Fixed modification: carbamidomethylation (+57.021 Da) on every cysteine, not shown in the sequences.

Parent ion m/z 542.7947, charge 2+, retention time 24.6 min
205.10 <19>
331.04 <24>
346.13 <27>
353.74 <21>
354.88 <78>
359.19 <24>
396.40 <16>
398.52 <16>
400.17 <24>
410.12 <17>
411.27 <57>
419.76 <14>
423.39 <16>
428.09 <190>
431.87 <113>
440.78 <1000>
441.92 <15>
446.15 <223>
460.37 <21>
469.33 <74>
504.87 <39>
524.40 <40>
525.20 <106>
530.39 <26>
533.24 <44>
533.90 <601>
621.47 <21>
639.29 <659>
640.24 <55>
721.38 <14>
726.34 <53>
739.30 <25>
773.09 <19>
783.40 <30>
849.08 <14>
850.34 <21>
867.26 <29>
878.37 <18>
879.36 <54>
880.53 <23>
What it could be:
  FGPGSPPVQAK, firm, 99%
Modifications: none; Matched intensity: 84%; Bonds covered: 8 of 10; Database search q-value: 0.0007; Protein match: Protein naked cuticle homolog 2 (NKD2, Q969F2); Order taken from the database: A10-K11
Peak annotations: 331.04: a4 | 346.13: y3 | 359.19: b4 | 428.09: b5-H2O | 431.87: y9-H2O++ | 440.78: y9++ | 446.15: b5 | 469.33: y10++ | 525.20: b6-H2O or y5-NH3 | 533.90: parent-H2O++ | 639.29: y6 | 640.24: b7 | 726.34: y7 | 739.30: b8 | 783.40: y8 | 850.34: b9-NH3 | 867.26: b9

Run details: Sample source (organism): Homo sapiens. Proteolysis was carried out with trypsin. Measured on LTQ Orbitrap Velos. MS2 resolution: low (0.5 m/z tolerance).